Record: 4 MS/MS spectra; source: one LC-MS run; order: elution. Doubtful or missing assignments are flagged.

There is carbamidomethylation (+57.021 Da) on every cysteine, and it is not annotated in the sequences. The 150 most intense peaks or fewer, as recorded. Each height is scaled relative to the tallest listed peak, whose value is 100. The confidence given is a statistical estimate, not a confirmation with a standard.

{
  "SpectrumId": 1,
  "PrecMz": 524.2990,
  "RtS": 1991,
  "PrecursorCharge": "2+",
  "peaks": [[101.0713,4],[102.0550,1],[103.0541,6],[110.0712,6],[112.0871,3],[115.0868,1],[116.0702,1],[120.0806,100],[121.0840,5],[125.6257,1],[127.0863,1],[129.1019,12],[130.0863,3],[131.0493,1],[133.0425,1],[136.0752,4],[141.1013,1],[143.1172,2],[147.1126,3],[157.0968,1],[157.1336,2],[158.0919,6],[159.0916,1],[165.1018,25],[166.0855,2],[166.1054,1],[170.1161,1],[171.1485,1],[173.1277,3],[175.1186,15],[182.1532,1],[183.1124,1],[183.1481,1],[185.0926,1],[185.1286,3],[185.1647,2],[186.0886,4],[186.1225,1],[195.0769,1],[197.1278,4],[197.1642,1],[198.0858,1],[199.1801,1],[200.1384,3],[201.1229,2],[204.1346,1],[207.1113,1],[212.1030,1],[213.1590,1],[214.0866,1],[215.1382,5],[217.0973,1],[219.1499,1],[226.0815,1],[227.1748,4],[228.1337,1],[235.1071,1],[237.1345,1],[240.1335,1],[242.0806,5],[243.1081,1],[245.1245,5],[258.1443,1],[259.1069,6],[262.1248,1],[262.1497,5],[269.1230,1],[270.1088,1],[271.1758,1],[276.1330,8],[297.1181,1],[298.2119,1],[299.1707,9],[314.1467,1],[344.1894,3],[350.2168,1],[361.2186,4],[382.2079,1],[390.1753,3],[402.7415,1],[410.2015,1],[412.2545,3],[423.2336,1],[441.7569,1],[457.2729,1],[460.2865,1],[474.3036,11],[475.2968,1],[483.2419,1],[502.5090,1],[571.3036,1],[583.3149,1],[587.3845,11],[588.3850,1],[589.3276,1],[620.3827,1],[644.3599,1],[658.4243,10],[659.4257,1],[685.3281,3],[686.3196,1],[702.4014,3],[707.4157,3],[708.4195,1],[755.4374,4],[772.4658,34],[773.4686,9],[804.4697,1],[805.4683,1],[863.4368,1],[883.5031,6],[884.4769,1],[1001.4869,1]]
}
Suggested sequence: FQNAILVSR
How sure: 75%
Other possibilities: other [25%]
Precursor neutral mass: 1046.583 Da
Interpreted peaks: Imm-Q (101.0713), Imm-R-NH3 (112.0871), Imm-F (120.0806), Imm-F M+1 (121.0840), int. AI-CO (157.1336), y1-NH3 (158.0919), y1 (175.1186), int. AI (185.1286), int. LV-CO (185.1647), int. NA (186.0886), int. IL-CO (199.1801), int. LV (213.1590), int. IL (227.1748), int. QN (243.1081), y2-NH3 (245.1245), b2-NH3 (259.1069), y2 (262.1497), b2 (276.1330), int. AIL (298.2119), int. NAI (299.1707), int. QNA (314.1467), y3-NH3 (344.1894), y3 (361.2186), b3 (390.1753), int. NAIL (412.2545), y8-H2O(2+) (441.7569), y4-NH3 (457.2729), y4 (474.3036), y5 (587.3845), y5 M+1 (588.3850), y6 (658.4243), y6 M+1 (659.4257), y7-NH3 (755.4374), y7 (772.4658), y7 M+1 (773.4686), y8-NH3 (883.5031)

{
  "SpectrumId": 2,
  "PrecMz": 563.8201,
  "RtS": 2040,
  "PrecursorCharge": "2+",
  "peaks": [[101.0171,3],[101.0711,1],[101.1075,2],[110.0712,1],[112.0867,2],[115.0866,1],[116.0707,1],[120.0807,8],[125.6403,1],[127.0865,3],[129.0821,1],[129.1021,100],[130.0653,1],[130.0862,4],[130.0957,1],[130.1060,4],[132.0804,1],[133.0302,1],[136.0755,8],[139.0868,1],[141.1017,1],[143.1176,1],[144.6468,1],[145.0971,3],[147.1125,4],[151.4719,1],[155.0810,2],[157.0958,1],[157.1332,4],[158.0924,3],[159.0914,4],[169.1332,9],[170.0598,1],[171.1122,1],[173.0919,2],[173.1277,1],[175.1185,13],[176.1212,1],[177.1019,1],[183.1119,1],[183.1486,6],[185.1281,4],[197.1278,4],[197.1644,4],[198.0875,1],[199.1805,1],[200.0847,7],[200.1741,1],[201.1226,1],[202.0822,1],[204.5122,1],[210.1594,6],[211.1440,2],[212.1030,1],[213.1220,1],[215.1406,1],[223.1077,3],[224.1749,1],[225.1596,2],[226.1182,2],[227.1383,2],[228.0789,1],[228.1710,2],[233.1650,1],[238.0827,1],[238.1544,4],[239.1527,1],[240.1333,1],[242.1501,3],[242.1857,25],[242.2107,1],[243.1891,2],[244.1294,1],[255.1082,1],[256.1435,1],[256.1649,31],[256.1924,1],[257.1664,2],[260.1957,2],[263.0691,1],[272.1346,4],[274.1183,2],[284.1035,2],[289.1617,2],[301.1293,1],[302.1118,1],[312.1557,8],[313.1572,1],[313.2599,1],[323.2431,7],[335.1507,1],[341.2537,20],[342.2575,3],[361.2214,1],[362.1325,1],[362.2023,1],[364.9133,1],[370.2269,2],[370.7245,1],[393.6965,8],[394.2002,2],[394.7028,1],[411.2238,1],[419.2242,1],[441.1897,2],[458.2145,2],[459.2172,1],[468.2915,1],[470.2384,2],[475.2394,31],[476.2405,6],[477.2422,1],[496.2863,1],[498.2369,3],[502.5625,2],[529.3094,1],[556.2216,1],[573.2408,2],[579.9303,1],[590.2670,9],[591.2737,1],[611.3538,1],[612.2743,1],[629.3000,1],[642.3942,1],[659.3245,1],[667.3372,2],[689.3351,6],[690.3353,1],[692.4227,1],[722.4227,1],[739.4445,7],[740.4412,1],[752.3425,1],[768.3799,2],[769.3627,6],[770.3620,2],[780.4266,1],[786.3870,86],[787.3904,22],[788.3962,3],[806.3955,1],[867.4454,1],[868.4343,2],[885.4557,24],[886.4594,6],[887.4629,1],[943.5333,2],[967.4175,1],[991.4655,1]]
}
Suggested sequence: IKVPVDWNR
How sure: 99%
Other possibilities: -
Calculated monoisotopic mass: 1125.6295 Da; Mass error: -3.4 ppm; Organism: Homo sapiens; Precursor neutral mass: 1125.626 Da; Residues whose order the peaks leave open: I1-K2
Interpreted peaks: Imm-K (101.1075), Imm-R-NH3 (112.0867), y1-NH3 (158.0924), Imm-W (159.0914), int. VP-CO (169.1332), y1 (175.1185), y1 M+1 (176.1212), int. VP (197.1278), int. KV-CO (200.1741), b4-NH3(2+) (211.1440), b2-H2O (224.1749), b2-NH3 (225.1596), int. KV (228.1710), b2 (242.1857), b2 M+1 (243.1891), y2-NH3 (272.1346), int. DW-CO (274.1183), y2 (289.1617), int. WN (301.1293), int. DW (302.1118), int. PVD (312.1557), int. PVD M+1 (313.1572), a3 (313.2599), b3-H2O (323.2431), b3 (341.2537), b3 M+1 (342.2575), y6(2+) (393.6965), y6(2+) M+1 (394.2002), y6(2+) M+2 (394.7028), int. VPVD (411.2238), y3-NH3 (458.2145), y3-NH3 M+1 (459.2172), y3 (475.2394), y3 M+1 (476.2405), y3 M+2 (477.2422), int. PVDW (498.2369), y4-NH3 (573.2408), y4 (590.2670), y4 M+1 (591.2737), int. PVDWN (612.2743), y5 (689.3351), y5 M+1 (690.3353), y6-H2O (768.3799), y6-NH3 (769.3627), y6-NH3 M+1 (770.3620), y6 (786.3870), y6 M+1 (787.3904), y6 M+2 (788.3962), y7-H2O (867.4454), y7-NH3 (868.4343), y7 (885.4557), y7 M+1 (886.4594), y7 M+2 (887.4629)

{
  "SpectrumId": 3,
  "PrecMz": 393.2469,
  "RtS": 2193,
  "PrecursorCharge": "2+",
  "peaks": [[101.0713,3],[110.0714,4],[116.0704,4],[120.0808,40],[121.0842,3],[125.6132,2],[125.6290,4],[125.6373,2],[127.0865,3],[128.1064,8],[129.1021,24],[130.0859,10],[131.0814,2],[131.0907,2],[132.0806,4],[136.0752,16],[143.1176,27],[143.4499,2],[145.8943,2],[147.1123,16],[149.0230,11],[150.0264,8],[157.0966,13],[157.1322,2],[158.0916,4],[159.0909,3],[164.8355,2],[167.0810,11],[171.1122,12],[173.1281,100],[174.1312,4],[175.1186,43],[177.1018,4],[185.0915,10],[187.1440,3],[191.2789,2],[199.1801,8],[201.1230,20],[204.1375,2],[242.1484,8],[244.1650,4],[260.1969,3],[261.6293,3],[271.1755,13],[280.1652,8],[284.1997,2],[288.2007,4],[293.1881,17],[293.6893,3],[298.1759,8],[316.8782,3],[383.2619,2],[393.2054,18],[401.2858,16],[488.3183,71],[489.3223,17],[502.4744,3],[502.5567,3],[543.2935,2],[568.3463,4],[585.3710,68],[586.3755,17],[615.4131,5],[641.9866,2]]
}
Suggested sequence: SLPSLLR
How sure: 95%
Other possibilities: -
Calculated monoisotopic mass: 784.4807 Da; Mass error: -1.8 ppm; Precursor neutral mass: 784.479 Da; Residues whose order the peaks leave open: S1-L2
Interpreted peaks: int. PS-CO (157.0966), y1-NH3 (158.0916), int. PS-H2O (167.0810), a2 (173.1281), a2 M+1 (174.1312), y1 (175.1186), int. PS (185.0915), b2 (201.1230), y2-NH3 (271.1755), b3-H2O (280.1652), y2 (288.2007), y5(2+) (293.1881), y5(2+) M+1 (293.6893), b3 (298.1759), y3 (401.2858), y4 (488.3183), y4 M+1 (489.3223), y5-NH3 (568.3463), y5 (585.3710), y5 M+1 (586.3755)

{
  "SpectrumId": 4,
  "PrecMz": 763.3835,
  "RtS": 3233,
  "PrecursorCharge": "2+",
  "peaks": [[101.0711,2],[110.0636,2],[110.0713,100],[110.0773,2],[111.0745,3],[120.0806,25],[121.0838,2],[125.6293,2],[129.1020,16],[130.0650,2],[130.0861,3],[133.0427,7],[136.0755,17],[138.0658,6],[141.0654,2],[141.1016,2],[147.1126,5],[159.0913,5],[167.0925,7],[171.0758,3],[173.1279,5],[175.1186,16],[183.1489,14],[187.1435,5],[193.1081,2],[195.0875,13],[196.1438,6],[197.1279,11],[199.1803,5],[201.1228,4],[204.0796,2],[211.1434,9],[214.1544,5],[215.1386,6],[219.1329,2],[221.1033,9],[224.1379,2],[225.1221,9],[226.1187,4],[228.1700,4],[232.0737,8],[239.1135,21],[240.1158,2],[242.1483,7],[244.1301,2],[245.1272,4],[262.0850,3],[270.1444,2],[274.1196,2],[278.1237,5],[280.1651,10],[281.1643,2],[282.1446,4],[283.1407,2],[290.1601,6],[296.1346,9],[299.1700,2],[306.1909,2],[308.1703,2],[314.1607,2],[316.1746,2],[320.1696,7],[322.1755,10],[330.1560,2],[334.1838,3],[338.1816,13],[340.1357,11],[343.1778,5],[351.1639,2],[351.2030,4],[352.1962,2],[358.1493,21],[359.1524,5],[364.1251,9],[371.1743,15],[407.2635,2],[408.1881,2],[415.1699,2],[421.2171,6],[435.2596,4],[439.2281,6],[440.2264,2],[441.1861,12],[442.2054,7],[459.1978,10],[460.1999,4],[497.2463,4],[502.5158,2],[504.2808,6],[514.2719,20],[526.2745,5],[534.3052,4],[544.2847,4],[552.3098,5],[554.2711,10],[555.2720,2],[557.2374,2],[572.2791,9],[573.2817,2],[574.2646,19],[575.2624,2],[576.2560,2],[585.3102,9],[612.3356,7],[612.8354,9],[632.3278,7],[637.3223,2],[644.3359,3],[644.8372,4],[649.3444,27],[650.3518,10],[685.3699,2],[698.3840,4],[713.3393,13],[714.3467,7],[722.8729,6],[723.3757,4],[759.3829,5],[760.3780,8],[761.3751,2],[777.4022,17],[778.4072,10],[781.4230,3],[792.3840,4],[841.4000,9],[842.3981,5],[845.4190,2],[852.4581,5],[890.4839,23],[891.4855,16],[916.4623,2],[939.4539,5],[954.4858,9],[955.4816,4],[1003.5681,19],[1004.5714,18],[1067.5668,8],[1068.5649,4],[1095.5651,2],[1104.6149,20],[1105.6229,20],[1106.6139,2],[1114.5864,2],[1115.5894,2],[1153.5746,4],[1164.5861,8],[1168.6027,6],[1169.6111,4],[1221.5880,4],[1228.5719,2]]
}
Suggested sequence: YGHTLIQPFM[Oxidation]FR
How sure: 99%
Other possibilities: -
Calculated monoisotopic mass: 1524.7548 Da; Mass error: -1.5 ppm; Organism: Homo sapiens; Precursor neutral mass: 1524.752 Da; Residues whose order the peaks leave open: Y1-H3, P8-F11
Interpreted peaks: Imm-Q (101.0711), Imm-H (110.0713), Imm-H M+1 (111.0745), Imm-F (120.0806), Imm-F M+1 (121.0838), Imm-Y (136.0755), y1 (175.1186), int. GHT-H2O (278.1237), int. GHT (296.1346), a3 (330.1560), b6-H2O(2+) (334.1838), b3-H2O (340.1357), int. HTL (352.1962), b3 (358.1493), b3 M+1 (359.1524), b4-H2O (441.1861), b4 (459.1978), b4 M+1 (460.1999), a5 (544.2847), b5-H2O (554.2711), b5-H2O M+1 (555.2720), b5 (572.2791), b5 M+1 (573.2817), y10-H2O(2+) (644.3359), y5-CH4SO (649.3444), y5-CH4SO M+1 (650.3518), b6 (685.3699), y5 (713.3393), y5 M+1 (714.3467), y6-CH4SO (777.4022), y6-CH4SO M+1 (778.4072), y6 (841.4000), y6 M+1 (842.3981), y7-CH4SO (890.4839), y7-CH4SO M+1 (891.4855), y7 (954.4858), y7 M+1 (955.4816), y8-CH4SO (1003.5681), y8-CH4SO M+1 (1004.5714), y8 (1067.5668), y8 M+1 (1068.5649), y9-CH4SO (1104.6149), y9-CH4SO M+1 (1105.6229), y9 (1168.6027), y9 M+1 (1169.6111)

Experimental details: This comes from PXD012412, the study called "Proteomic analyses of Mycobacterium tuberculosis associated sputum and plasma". Species in the dataset: Mycobacterium tuberculosis and Homo sapiens. Recorded for this sample: extract: FASP tryptic digest. The protein sample was treated with trypsin for digestion. Spectra were recorded on Q Exactive using HCD fragmentation.